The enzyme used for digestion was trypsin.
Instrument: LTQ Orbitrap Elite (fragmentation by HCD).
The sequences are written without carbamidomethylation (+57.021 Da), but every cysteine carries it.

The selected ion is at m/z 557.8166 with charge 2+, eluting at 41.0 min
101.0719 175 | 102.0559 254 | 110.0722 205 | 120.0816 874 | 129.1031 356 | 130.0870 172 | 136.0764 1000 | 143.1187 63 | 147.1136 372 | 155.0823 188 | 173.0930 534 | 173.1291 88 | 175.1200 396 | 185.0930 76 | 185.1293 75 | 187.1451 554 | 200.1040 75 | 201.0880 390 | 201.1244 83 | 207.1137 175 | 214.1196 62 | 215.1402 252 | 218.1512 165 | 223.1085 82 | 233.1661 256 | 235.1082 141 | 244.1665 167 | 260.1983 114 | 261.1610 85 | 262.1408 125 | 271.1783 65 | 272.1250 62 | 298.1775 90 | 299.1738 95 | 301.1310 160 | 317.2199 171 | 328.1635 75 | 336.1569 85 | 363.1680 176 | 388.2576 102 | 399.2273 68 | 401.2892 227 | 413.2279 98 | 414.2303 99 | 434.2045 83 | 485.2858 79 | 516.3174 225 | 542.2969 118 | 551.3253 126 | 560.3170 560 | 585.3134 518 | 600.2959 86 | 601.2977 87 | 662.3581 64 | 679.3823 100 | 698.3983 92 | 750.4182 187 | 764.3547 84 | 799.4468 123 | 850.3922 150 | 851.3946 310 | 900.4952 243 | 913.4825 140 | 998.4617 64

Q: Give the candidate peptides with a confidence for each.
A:
1. TLTTLPQNAR [99%]

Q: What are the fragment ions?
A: immonium Q 101.0719 | y1 175.1200 | a2 187.1451 | b2 215.1402 | b3-H2O 298.1775 | b4-H2O 399.2273 | y5 585.3134 | y6 698.3983 | y7 799.4468 | y8 900.4952

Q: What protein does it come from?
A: Protoporphyrinogen oxidase (HEM14, A0A1D8PEF0), residues 2 to 11.

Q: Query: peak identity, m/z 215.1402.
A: The peak at m/z 215.1402 is the ion b2, which here means the first 2 residues (TL), charge 1+.

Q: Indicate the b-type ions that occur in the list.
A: b2.

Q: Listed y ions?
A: y1, y5, y6, y7 and y8.